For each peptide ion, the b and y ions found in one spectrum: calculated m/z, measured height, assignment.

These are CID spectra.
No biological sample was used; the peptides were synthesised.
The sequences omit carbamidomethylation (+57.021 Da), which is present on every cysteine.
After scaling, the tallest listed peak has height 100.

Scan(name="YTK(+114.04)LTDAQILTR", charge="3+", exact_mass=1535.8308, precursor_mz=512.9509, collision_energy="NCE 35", mz=[175.119, 251.671, 265.118, 276.167, 310.674, 315.700, 351.219, 361.198, 389.251, 408.732, 418.711, 454.230, 459.256, 502.335, 518.259, 574.801, 620.340, 630.393, 631.343, 636.867, 681.867, 687.391, 701.430, 721.388, 816.457, 836.415, 907.452, 1035.510], intensity=[4, 6, 12, 22, 1, 8, 8, 2, 100, 3, 7, 29, 9, 76, 10, 67, 12, 23, 25, 65, 4, 8, 4, 9, 4, 8, 7, 9], label=["y1", "y4++", "b2", "y2", "b4++", "y5++", "y6++", "b5++", "y3", "y7++", "b6++", "b7++", "y8++", "y4", "b8++", "b9++", "b4", "y5", "b10++", "y10++", "b11++", "y11++", "y6", "b5", "y7", "b6", "b7", "b8"])

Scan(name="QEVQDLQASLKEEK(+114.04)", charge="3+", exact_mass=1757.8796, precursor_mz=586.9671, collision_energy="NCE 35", mz=[195.603, 258.108, 260.124, 261.156, 324.172, 357.177, 380.714, 390.198, 424.230, 459.748, 485.235, 519.241, 523.777, 580.320, 600.262, 620.830, 637.833, 647.336, 685.352, 701.862, 713.346, 749.873, 751.396, 760.420, 815.918, 841.405, 847.452, 912.442, 918.489, 1046.548], intensity=[2, 7, 1, 35, 2, 28, 6, 6, 24, 51, 4, 8, 60, 5, 14, 2, 100, 43, 10, 76, 9, 23, 64, 27, 5, 6, 49, 3, 47, 4], label=["y2++", "b2", "y3++", "y1", "y4++", "b3", "y5++", "y2", "y6++", "y7++", "b4", "y3", "y8++", "y9++", "b5", "b11++", "y10++", "y4", "b12++", "y11++", "b6", "b13++", "y12++", "y5", "y13++", "b7", "y6", "b8", "y7", "y8"])

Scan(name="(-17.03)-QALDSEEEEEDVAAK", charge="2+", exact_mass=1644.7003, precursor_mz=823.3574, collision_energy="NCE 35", mz=[289.187, 296.160, 381.187, 388.255, 411.187, 445.709, 498.219, 503.282, 510.230, 574.751, 618.267, 627.262, 632.325, 675.781, 732.323, 756.305, 761.368, 767.841, 885.347, 890.410, 1014.390, 1019.453, 1143.432, 1148.495, 1235.527, 1258.459, 1350.554, 1357.528, 1428.565, 1499.602], intensity=[57, 4, 2, 13, 27, 1, 21, 38, 1, 7, 7, 16, 51, 32, 28, 36, 53, 5, 28, 60, 30, 85, 28, 22, 27, 23, 4, 100, 49, 48], label=["y3", "b3", "y7++", "y4", "b4", "y8++", "b5", "y5", "y9++", "y10++", "y11++", "b6", "y6", "y12++", "y13++", "b7", "y7", "y14++", "b8", "y8", "b9", "y9", "b10", "y10", "y11", "b11", "y12", "b12", "b13", "b14"])